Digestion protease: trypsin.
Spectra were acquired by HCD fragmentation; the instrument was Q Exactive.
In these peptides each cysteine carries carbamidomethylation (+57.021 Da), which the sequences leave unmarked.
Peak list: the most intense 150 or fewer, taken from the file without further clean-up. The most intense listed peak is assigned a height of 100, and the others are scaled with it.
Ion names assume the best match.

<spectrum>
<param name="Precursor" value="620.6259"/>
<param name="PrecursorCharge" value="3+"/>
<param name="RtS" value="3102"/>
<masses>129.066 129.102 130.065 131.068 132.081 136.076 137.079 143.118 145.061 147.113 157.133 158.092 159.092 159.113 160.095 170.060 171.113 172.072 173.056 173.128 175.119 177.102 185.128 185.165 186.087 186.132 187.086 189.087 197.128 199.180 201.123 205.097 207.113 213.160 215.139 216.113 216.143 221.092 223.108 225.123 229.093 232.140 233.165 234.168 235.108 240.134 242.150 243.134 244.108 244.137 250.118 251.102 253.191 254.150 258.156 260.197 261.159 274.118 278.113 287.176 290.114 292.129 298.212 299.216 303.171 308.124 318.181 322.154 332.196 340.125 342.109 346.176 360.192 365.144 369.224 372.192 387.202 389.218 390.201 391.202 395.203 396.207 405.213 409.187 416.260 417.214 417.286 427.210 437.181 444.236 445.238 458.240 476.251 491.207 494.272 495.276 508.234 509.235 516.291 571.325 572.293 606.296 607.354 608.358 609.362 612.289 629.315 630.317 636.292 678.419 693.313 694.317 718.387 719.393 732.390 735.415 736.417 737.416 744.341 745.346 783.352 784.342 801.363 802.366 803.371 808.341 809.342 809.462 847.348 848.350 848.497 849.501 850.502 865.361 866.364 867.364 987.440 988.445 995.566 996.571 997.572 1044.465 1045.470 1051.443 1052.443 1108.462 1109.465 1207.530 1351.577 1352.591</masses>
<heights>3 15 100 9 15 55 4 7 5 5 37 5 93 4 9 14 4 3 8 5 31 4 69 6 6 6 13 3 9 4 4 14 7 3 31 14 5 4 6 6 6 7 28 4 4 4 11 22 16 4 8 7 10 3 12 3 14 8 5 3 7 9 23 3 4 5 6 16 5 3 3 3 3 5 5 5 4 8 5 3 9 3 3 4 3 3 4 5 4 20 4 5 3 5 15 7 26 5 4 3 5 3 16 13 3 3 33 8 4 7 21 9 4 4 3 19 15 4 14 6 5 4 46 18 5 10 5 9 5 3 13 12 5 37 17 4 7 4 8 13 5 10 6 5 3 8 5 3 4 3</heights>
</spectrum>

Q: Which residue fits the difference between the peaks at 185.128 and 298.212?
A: The step is 113.084; leucine or isoleucine (L/I) has residue mass 113.084 and matches it.

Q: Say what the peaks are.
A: Y immonium = 136.076; Y immonium isotope = 137.079; a2 = 157.133; y1-17 = 158.092; W immonium = 159.092; W immonium isotope = 160.095; y1 = 175.119; b2 = 185.128; b2 isotope = 186.132; y2-64 = 258.156; int FGS-18 = 274.118; int GSY-18 = 290.114; int FGS = 292.129; b3 = 298.212; b3 isotope = 299.216; int GSY = 308.124; int LFG = 318.181; y2 = 322.154; int ALF = 332.196; int GSYG = 365.144; int ALFG = 389.218; int LFGS = 405.213; y3-64 = 444.236; y3-64 isotope = 445.238; y3-17 = 491.207; y3 = 508.234; y3 isotope = 509.235; b6-18 = 571.325; y4-64 = 572.293; y5-64 = 629.315; y5-64 isotope = 630.317; y4 = 636.292; y5 = 693.313; y5 isotope = 694.317; y6-64 = 744.341; y6-64 isotope = 745.346; y7-64 = 801.363; y7-64 isotope = 802.366; y7-64 2nd isotope = 803.371; y6 = 808.341; y6 isotope = 809.342; y7-18 = 847.348; y7-18 isotope = 848.350; y7 = 865.361; y7 isotope = 866.364; y7 2nd isotope = 867.364; y8-64 = 987.440; y8-64 isotope = 988.445; y9-64 = 1044.465; y9-64 isotope = 1045.470; y8 = 1051.443; y8 isotope = 1052.443; y9 = 1108.462; y9 isotope = 1109.465; y10-64 = 1207.530; y12-64 = 1351.577; y12-64 isotope = 1352.591

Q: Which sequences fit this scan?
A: IALFGSYGWGDGQWM(+15.99)R
Match confidence: near certain
Next best: nothing close
Probable second peptide in the scan: ELFLQIVYGR, 2+, precursor 619.35. Ions: y2 = 232.140; b2 = 243.134; b3 = 390.201; y3 = 395.203; y4 = 494.272; y5 = 607.354; y6 = 735.415; y7 = 848.497; y8 = 995.566